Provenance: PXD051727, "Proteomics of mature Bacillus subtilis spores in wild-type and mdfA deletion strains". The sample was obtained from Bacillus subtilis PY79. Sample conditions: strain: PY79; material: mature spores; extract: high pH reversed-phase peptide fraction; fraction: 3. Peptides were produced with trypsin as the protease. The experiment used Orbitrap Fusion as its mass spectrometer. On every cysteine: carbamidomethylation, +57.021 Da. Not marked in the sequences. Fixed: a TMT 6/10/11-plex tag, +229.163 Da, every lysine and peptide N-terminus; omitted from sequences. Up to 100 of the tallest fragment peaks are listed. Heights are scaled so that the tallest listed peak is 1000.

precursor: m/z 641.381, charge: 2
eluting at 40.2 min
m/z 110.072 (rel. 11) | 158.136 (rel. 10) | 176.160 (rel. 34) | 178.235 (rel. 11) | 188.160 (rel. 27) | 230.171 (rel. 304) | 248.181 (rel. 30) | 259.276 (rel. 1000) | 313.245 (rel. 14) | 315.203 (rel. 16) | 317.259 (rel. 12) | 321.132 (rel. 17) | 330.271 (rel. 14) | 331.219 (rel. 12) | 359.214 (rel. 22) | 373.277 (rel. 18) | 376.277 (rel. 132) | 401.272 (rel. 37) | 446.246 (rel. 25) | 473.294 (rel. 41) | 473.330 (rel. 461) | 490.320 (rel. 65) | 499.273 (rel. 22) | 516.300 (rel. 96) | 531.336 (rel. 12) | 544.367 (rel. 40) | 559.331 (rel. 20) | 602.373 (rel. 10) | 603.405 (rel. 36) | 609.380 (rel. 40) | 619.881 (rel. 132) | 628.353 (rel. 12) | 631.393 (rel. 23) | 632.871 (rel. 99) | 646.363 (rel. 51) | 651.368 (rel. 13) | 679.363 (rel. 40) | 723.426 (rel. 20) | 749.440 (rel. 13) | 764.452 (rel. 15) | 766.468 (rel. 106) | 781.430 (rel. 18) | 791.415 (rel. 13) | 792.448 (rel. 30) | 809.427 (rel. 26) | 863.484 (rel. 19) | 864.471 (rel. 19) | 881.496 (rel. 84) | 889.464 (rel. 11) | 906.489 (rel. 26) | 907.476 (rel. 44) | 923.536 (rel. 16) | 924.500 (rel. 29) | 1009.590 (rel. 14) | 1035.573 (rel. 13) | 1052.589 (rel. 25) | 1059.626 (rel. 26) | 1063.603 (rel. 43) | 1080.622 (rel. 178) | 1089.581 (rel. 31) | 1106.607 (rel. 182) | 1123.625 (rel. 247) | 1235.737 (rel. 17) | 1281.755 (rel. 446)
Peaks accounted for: 473.330 -> y2+; 1281.755 -> prec+; 230.171 -> cleaved tag; 376.277 -> y1+; 632.871 -> prec-NH3++; 646.363 -> b4+; 809.427 -> b5+; 446.246 -> b2+; 359.214 -> b1+; 723.426 -> y4+; 559.331 -> b3+; 781.430 -> a5+; 923.536 -> y6+; 791.415 -> b5-H2O+; 531.336 -> a3+; 628.353 -> b4-H2O+; 331.219 -> a1+
Proposed peptides:
  ESISYPK [probable]
Mods: only the fixed ones | Intensity explained: 36% | Backbone bonds with an ion: 6 of 6 | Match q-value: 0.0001 | Organism: Bacillus subtilis | Neutral mass: 1280.747 Da